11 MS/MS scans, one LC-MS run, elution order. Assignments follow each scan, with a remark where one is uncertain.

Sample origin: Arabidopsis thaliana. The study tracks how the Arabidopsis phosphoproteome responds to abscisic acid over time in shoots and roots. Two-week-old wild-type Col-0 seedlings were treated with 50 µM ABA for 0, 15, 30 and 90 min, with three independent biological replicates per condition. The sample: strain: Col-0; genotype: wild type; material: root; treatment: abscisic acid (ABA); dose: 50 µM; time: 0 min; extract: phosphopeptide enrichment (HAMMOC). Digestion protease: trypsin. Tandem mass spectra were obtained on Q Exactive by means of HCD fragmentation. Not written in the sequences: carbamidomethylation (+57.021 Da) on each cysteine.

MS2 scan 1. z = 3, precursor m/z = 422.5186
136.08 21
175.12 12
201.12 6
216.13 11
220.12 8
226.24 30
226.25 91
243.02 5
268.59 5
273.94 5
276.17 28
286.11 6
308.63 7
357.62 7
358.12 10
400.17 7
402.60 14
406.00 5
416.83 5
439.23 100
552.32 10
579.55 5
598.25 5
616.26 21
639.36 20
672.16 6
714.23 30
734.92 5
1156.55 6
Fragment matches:
175.12  y1+ +R
276.17  y2+ +T
439.23  y3+ +Y
220.12  y3++
552.32  y4+ +I
216.13  b2+ +SK
714.23  b6+
357.62  b6++
616.26  b6-H3PO4+
308.63  b6-H3PO4++
136.08  Imm-Y
Possible peptides:
1. SKS[+79.9663]SEDIYTR [low]
2. SKSS[+79.9663]EDIYTR [low]

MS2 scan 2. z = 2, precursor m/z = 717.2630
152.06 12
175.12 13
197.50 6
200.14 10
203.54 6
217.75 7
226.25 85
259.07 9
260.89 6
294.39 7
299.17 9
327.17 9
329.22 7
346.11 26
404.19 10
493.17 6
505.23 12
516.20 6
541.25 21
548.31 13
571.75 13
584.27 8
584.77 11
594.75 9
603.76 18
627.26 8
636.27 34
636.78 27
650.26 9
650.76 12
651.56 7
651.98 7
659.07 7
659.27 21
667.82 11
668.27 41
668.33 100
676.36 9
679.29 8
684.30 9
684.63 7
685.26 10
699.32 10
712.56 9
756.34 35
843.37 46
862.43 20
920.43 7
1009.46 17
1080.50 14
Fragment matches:
175.12  y1+ +R
404.19  y3+ +ND
541.25  y4+ +H
699.32  y6+ +GT
756.34  y7+ +G
843.37  y8+ +S
603.76  y11-H3PO4++
259.07  b2-H2O+
346.11  b3-H3PO4+
493.17  b4-H3PO4+
685.26  prec-CH4SO++
Possible peptides:
1. [+42.0106]-SM[+15.9949]S[+79.9663]FSGGTHNDR [moderate]
2. [+42.0106]-S[+79.9663]M[+15.9949]SFSGGTHNDR [very low]

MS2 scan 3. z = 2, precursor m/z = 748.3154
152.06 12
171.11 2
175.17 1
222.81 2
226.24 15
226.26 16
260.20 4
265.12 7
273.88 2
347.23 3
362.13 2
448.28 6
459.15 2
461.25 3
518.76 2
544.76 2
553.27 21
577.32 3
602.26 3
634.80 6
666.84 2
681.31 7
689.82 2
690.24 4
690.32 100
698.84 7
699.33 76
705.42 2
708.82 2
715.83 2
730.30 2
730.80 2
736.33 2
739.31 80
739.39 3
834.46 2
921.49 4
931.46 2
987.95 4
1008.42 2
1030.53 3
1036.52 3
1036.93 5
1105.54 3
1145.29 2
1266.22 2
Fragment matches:
260.20  y2+ +LK
347.23  y3+ +S
448.28  y4+ +T
577.32  y5+ +E
705.42  y6+ +K
834.46  y7+ +E
921.49  y8+ +S
461.25  y8++
1036.52  y9+ +D
518.76  y9++
602.26  y10++ +S[+79.9663]
1105.54  y10-H3PO4+
553.27  y10-H3PO4++
634.80  y11-H3PO4++
362.13  b3-H3PO4+
265.12  a2+
699.33  prec-H3PO4++
739.31  prec-H2O++
Possible peptides:
1. EYS[+79.9663]DSEKETSLK [very high]
Intensity explained: 53%

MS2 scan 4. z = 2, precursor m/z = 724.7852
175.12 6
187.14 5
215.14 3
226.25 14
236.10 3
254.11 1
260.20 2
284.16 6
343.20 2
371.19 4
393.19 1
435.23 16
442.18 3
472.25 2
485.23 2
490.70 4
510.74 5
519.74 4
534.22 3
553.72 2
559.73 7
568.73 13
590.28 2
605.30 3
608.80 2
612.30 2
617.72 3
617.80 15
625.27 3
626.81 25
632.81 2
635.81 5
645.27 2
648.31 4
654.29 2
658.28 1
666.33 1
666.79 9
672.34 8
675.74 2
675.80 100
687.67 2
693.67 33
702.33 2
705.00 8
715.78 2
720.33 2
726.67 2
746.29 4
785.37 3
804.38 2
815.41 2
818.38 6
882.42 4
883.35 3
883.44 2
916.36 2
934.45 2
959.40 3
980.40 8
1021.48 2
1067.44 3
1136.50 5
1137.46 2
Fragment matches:
175.12  y1+ +R
435.23  y3+ +PY
746.29  y6+ +GSS[+79.9663]
883.35  y7+ +H
442.18  y7++
980.40  y8+ +P
490.70  y8++
1067.44  y9+ +S
534.22  y9++
617.72  y10++ +S[+79.9663]
215.14  b2+ +TL
648.31  y6-H3PO4+
785.37  y7-H3PO4+
393.19  y7-H3PO4++
882.42  y8-H3PO4+
485.23  y9-H3PO4++
568.73  y10-H3PO4++
625.27  y11-H3PO4++
284.16  b3-H3PO4+
371.19  b4-H3PO4+
605.30  b6-H3PO4+
916.36  b9-H3PO4+
187.14  a2+
675.80  prec-H3PO4++
715.78  prec-H2O++
Possible peptides:
1. TLS[+79.9663]SPHGSS[+79.9663]PYR [high]
2. TLS[+79.9663]SPHGS[+79.9663]SPYR [very low]
Intensity explained: 52%

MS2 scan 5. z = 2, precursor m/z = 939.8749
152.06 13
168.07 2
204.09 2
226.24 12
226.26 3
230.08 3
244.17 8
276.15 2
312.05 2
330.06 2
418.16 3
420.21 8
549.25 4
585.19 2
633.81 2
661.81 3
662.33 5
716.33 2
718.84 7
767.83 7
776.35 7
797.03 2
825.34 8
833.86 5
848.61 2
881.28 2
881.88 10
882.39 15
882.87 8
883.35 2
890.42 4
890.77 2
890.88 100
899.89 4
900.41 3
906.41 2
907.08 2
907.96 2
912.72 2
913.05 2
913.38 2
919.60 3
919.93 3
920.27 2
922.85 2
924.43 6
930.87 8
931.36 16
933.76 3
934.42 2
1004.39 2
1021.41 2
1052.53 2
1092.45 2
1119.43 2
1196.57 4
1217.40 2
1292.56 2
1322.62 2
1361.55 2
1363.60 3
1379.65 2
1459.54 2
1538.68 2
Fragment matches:
276.15  y2+ +EK
420.21  y4+ +GS
549.25  y5+ +E
662.33  y6+ +L
924.43  y8+ +FD
1052.53  y9+ +K
1196.57  y11+ +GS
1363.60  y12+ +S[+79.9663]
767.83  y15++ +GGG
825.34  y16++ +D
882.87  y17++ +D
230.08  b2+ +ND
1217.40  b12+
1459.54  b14+ +LE
906.41  y8-H2O+
1322.62  y13-H3PO4+
661.81  y13-H3PO4++
1379.65  y14-H3PO4+
718.84  y15-H3PO4++
776.35  y16-H3PO4++
833.86  y17-H3PO4++
585.19  b7-H3PO4+
1004.39  b11-H3PO4+
1119.43  b12-H3PO4+
1361.55  b14-H3PO4+
890.88  prec-H3PO4++
930.87  prec-H2O++
931.36  prec-NH3++
Possible peptides:
1. NDDGGGS[+79.9663]GSKFDLEGSEK [high]
Intensity explained: 64%

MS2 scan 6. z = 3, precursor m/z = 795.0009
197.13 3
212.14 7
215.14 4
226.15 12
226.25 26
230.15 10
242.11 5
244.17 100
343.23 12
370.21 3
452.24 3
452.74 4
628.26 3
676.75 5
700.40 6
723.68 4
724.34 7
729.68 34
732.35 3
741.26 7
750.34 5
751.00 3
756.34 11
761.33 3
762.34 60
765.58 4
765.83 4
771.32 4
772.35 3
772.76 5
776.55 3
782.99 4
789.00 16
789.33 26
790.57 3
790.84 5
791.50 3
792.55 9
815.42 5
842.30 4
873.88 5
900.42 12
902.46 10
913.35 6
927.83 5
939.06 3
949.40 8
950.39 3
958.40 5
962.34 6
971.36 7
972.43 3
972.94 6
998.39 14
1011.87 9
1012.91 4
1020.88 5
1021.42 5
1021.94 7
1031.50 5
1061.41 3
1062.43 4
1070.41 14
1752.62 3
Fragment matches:
244.17  y2+ +PK
343.23  y3+ +V
700.40  y7+
815.42  y8+ +D
902.46  y9+ +S
1031.50  y10+ +E
998.39  y17++
1062.43  y18++ +K
771.32  y20+++ +ST
452.24  b8++
676.75  b11++ +S[+79.9663]S[+79.9663]D
741.26  b12++ +E
842.30  b14++ +SD
927.83  b16++ +GN
971.36  b17++ +S
1020.88  b18++ +V
1070.41  b19++ +V
226.15  y2-H2O+
949.40  y17-H3PO4++
242.11  b3-H2O+
370.21  b4-H2O+
962.34  b17-H2O++
1011.87  b18-H2O++
1021.42  b19-H3PO4++
1061.41  b19-H2O++
762.34  prec-H3PO4+++
789.00  prec-H2O+++
789.33  prec-NH3+++
197.13  int(VP)
212.14  int(TK-H2O)
230.15  int(TK)
Possible peptides:
1. ASTKPFRDS[+79.9663]S[+79.9663]DESDGNSVVPK [very high]
Intensity explained: 65%

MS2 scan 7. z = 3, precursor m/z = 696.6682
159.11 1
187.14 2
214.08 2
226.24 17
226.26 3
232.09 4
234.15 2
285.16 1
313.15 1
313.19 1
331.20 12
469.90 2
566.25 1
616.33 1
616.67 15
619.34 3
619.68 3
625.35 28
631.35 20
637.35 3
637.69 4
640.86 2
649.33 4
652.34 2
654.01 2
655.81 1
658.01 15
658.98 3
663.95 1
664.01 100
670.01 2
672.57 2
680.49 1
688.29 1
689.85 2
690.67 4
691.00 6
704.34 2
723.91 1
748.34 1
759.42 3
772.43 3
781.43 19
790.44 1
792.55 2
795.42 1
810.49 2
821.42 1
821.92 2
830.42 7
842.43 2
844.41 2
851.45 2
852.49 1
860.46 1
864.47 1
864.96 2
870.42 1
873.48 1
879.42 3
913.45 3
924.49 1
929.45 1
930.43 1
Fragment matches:
234.15  y2+ +SK
331.20  y3+ +P
879.42  y15++
232.09  b3+ +SGS
689.85  b13++
313.19  y3-H2O+
870.42  y15-H2O++
214.08  b3-H2O+
313.15  b4-H2O+
924.49  b10-H3PO4+
640.86  b13-H3PO4++
830.42  b16-H3PO4++
664.01  prec-H3PO4+++
690.67  prec-H2O+++
691.00  prec-NH3+++
Possible peptides:
1. SGSVAIRPSS[+79.9663]ISRPTT[+79.9663]PSK [very low]
2. SGSVAIRPS[+79.9663]SISRPTT[+79.9663]PSK [very low]
3. SGSVAIRPSSIS[+79.9663]RPTT[+79.9663]PSK [very low]

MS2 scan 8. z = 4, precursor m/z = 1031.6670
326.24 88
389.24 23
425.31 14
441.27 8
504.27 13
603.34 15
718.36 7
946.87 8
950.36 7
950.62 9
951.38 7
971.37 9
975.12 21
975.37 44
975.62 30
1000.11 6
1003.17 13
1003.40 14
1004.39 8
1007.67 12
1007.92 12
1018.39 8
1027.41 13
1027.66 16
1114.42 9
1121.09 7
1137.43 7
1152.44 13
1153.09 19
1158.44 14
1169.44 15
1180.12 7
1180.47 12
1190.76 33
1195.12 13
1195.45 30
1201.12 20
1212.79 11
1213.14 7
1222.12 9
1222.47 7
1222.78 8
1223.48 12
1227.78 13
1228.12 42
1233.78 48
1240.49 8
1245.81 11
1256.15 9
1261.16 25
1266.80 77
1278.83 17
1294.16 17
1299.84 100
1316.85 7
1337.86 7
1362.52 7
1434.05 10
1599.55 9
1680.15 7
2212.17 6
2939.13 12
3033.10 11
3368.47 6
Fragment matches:
389.24  y3+ +LEK
504.27  y4+ +D
603.34  y5+ +V
718.36  y6+ +D
1362.52  y11+
1114.42  y27+++
1190.76  y29+++ +ND
1233.78  y30+++ +E
1266.80  y31+++ +V
950.36  y31++++
1299.84  y32+++ +V
975.12  y32++++
326.24  b3+ +IIV
425.31  b4+ +V
1245.81  b31+++
1027.41  prec-NH3++++
441.27  int(IVVE)
975.37  y32++++ iso1
975.62  y32++++ iso2
1027.66  prec-NH3++++ iso1
Possible peptides:
1. IIVVENDCEADDDDKEEENREEDNSS[+79.9663]EM[+15.9949]DVDLEK [low]
2. IIVVENDCEADDDDKEEENREEDNS[+79.9663]SEM[+15.9949]DVDLEK [very low]

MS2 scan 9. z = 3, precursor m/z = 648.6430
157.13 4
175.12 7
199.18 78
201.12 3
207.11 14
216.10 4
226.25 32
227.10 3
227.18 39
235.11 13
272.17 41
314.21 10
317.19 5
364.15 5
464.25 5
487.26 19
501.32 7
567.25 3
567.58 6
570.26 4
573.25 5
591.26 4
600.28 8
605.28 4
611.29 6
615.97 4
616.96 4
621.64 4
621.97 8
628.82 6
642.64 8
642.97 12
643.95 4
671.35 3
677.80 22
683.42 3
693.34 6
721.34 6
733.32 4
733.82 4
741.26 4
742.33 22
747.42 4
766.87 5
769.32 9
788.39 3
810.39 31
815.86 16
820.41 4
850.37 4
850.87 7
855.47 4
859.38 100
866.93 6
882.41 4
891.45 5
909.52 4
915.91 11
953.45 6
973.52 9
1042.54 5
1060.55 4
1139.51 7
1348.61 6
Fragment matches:
175.12  y1+ +R
272.17  y2+ +P
769.32  y6+
882.41  y7+ +L
953.45  y8+ +A
1139.51  y10+ +GE
570.26  y10++
677.80  y12++ +SQ
742.33  y13++ +E
815.86  y14++ +F
859.38  y15++ +S
573.25  y15+++
915.91  y16++ +L
227.18  b2+ +LL
314.21  b3+ +S
671.35  y6-H3PO4+
855.47  y8-H3PO4+
628.82  y12-H3PO4++
693.34  y13-H3PO4++
733.32  y13-H2O++
766.87  y14-H3PO4++
810.39  y15-H3PO4++
850.37  y15-H2O++
850.87  y15-NH3++
866.93  y16-H3PO4++
788.39  b7-NH3+
199.18  a2+
642.64  prec-H2O+++
642.97  prec-NH3+++
201.12  int(LS)
207.11  int(SF-CO)
216.10  int(SQ)
235.11  int(SF)
364.15  int(SFE)
733.82  y13-H2O++ iso1
Possible peptides:
1. LLSFESQGEALSKDS[+79.9663]PR [high]
Intensity explained: 74%

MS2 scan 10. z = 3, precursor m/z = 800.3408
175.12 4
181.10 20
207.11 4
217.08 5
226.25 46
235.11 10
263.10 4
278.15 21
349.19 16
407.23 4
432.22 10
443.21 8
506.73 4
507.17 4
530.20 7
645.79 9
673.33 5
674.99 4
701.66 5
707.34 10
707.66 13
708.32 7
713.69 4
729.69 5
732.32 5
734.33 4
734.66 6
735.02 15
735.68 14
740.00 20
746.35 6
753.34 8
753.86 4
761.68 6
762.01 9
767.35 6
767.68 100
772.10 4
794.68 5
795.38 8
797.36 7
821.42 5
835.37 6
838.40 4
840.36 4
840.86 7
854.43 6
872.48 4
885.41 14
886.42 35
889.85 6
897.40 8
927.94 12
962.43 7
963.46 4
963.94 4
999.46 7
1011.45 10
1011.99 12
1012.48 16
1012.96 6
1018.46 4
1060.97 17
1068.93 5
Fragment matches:
407.23  y3+ +LM[+15.9949]K
673.33  y5+ +HE
885.41  y7+ +PD
443.21  y7++
999.46  y8+ +N
645.79  y10++ +YQ
886.42  y15++
1060.97  y18++ +PAT[+79.9663]
740.00  y19+++ +P
821.42  y7-CH4SO+
927.94  y16-H3PO4++
963.46  y17-H3PO4++
1011.99  y18-H3PO4++
181.10  b2-H3PO4+
278.15  b3-H3PO4+
349.19  b4-H3PO4+
530.20  b5-H3PO4+
797.36  b8-H3PO4+
1011.45  b10-H3PO4+
767.68  prec-H3PO4+++
Possible peptides:
1. T[+79.9663]PPAT[+79.9663]PGIVDYQNPDHELM[+15.9949]K [very high]
Intensity explained: 50%

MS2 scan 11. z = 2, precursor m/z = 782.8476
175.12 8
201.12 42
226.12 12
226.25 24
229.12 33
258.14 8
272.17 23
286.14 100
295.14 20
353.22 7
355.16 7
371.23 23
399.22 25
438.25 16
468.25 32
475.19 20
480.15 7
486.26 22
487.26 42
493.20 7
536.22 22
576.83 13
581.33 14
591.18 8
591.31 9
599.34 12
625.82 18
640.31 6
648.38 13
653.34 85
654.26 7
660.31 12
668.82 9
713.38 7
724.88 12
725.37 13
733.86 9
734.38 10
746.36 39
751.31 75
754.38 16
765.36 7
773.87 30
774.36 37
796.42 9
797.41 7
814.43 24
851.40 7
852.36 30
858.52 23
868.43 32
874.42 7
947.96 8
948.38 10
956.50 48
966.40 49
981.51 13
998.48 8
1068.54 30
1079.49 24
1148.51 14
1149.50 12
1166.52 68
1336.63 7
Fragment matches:
175.12  y1+ +R
272.17  y2+ +P
536.22  y4+ +PS[+79.9663]
746.36  y6+ +PL
956.50  y8+ +PL
591.31  y10++ +PQ
438.25  y4-H3PO4+
648.38  y6-H3PO4+
858.52  y8-H3PO4+
625.82  y11-H3PO4++
591.18  b5-H2O+
Possible peptides:
1. ESS[+79.9663]PQPLPLPS[+79.9663]PR [high]
Intensity explained: 16%